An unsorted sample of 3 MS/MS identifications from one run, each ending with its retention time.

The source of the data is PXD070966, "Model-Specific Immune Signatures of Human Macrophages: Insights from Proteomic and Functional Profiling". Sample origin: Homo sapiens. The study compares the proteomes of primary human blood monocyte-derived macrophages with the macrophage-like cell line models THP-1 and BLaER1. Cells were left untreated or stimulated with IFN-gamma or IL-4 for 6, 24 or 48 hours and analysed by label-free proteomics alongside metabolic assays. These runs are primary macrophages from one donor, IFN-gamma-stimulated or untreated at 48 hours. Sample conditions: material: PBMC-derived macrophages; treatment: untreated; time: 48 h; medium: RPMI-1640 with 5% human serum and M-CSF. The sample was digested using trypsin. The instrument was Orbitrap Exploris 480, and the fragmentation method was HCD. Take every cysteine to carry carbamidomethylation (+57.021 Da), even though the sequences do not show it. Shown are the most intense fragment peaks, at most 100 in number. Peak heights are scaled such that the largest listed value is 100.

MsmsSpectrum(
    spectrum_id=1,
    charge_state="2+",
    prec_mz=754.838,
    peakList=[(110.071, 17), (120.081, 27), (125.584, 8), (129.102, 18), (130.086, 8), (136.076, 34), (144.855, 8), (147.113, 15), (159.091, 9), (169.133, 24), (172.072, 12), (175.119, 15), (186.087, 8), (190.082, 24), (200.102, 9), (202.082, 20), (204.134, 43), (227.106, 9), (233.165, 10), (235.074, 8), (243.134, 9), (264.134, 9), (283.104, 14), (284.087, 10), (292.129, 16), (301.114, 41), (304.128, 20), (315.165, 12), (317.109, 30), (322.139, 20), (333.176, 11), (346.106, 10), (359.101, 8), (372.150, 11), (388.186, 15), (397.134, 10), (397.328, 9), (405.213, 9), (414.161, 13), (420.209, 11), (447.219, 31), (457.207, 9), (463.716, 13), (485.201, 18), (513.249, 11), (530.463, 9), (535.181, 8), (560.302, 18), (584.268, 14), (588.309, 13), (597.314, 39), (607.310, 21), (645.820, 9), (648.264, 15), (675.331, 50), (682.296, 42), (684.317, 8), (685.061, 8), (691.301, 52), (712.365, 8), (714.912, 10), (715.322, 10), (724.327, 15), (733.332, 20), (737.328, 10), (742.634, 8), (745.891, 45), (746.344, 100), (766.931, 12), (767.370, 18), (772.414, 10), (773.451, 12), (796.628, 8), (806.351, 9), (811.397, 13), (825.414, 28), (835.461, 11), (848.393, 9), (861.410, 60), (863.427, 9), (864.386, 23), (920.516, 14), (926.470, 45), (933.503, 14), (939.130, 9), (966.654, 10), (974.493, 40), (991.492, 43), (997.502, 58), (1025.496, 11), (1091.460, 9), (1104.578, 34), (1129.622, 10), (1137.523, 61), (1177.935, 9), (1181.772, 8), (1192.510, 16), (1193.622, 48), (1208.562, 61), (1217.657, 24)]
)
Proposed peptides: {"DGQAM[+31.9898]LWDLNEGK": "probable"}
Fragment ions:
mz,ion
1137.523,y9
1208.562,y10
861.410,y7
675.331,y6
204.134,y2
301.114,b3
974.493,y8
447.219,y4
560.302,y5
129.102,y1-H2O
147.113,y1
648.264,b6
283.104,b3-H2O
315.165,y3-H2O
372.150,b4
333.176,y3
284.087,b3-NH3
159.091,imm(W)
535.181,b5
130.086,y1-NH3
RT (min): 49.8

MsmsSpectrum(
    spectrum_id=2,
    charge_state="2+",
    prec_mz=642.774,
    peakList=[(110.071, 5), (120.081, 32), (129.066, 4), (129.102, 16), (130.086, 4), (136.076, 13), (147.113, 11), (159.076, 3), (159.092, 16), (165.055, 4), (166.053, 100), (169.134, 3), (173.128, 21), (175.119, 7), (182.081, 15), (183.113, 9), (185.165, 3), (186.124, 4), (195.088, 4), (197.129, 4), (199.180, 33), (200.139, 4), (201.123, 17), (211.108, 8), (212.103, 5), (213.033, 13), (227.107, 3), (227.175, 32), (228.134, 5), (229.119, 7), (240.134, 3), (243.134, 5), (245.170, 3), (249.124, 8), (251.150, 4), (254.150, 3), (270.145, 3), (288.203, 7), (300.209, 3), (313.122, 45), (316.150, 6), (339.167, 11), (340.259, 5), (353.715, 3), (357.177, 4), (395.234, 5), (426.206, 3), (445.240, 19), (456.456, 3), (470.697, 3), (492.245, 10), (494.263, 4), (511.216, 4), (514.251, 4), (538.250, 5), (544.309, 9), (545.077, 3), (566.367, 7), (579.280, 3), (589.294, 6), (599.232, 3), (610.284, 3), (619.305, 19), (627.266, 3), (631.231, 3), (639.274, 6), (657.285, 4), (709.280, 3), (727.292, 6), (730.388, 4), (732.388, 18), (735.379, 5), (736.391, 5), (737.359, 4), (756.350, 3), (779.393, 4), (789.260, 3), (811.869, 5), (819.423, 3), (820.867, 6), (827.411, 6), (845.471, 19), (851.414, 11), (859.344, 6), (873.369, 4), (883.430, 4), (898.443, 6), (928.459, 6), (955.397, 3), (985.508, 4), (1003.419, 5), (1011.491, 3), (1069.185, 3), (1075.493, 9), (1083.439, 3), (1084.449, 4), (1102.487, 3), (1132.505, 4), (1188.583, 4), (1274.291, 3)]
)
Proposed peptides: {"EVQGNESDLFM[+15.9949]": "confident"}
Fragment ions:
mz,ion
166.053,y1
313.122,y2
120.081,imm(F)
201.123,a2
339.167,b3-H2O
249.124,y2-CH4SO
211.108,b2-H2O
229.119,b2
727.292,b7-NH3
859.344,b8
639.274,b6-H2O
316.150,SDL internal
357.177,b3
657.285,b6
511.216,b5-NH3
426.206,y3
955.397,b9-NH3
RT (min): 43.9

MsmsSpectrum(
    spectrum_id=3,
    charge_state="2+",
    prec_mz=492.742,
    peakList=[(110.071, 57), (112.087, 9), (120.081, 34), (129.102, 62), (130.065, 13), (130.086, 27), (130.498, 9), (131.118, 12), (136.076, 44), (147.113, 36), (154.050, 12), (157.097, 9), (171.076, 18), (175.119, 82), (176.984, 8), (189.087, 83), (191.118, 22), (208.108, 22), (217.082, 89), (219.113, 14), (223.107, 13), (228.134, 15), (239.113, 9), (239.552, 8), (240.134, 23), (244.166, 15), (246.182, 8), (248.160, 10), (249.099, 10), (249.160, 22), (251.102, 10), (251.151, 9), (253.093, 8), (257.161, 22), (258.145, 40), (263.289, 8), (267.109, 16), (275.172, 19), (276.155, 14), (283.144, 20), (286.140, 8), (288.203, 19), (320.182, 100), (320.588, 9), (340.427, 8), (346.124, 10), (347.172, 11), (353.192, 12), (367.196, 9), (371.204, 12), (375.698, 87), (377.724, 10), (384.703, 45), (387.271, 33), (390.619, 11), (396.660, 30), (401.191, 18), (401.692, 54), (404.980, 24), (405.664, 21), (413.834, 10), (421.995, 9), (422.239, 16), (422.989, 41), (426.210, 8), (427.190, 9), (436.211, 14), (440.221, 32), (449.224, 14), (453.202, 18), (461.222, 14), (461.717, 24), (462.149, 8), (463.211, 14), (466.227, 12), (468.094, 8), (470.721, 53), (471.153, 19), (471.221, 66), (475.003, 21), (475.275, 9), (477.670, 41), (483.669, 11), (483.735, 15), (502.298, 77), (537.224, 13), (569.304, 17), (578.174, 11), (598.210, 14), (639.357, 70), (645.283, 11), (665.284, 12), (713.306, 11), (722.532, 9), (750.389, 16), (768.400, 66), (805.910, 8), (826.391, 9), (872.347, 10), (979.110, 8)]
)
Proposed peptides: {"SEEHDVLR": "confident"}
Fragment ions:
mz,ion
320.182,y5++
217.082,b2
375.698,y6-H2O++
189.087,a2
175.119,y1
502.298,y4
639.357,y5
768.400,y6
110.071,imm(H)
384.703,y6++
387.271,y3
440.221,y7-H2O++
288.203,y2
750.389,y6-H2O
483.735,precursor-H2O++
449.224,y7++
598.210,b5
346.124,b3
112.087,imm(R-NH3)
RT (min): 11.0